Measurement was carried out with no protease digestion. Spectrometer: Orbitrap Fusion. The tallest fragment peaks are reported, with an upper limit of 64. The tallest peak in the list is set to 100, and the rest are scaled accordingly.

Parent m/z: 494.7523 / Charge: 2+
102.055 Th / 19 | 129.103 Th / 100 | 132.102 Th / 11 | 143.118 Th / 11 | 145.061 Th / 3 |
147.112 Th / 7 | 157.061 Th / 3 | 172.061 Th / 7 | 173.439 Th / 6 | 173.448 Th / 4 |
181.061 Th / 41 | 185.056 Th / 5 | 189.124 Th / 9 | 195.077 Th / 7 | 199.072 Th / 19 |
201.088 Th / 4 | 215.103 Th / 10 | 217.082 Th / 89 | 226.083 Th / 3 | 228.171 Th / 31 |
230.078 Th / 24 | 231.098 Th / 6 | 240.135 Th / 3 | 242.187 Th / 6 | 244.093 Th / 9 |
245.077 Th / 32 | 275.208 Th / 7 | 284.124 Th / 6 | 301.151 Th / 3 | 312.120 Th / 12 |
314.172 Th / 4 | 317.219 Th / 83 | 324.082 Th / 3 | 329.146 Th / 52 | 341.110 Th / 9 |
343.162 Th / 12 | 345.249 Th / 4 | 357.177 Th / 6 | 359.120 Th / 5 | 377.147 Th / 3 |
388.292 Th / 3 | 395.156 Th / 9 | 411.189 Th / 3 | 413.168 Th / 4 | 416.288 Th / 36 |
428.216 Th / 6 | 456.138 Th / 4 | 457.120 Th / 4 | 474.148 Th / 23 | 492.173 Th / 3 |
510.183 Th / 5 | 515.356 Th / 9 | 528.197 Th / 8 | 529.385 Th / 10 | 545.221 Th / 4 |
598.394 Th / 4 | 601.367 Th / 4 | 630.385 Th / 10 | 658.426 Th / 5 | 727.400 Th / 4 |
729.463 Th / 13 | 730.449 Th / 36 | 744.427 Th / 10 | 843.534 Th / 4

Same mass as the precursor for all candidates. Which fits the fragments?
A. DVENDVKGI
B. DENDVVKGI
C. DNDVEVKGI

DENDVVKGI, listed as B.

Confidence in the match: 99%
Explained peaks: 102.055 immonium E, 132.102 y1, 189.124 y2, 217.082 a2, 245.077 b2, 314.172 internal-DVV, 317.219 y3, 329.146 internal-NDV, 341.110 b3-H2O, 359.120 b3, 416.288 y4, 428.216 internal-NDVV, 456.138 b4-H2O, 457.120 b4-NH3, 474.148 b4, 515.356 y5, 630.385 y6, 727.400 y7-NH3, 744.427 y7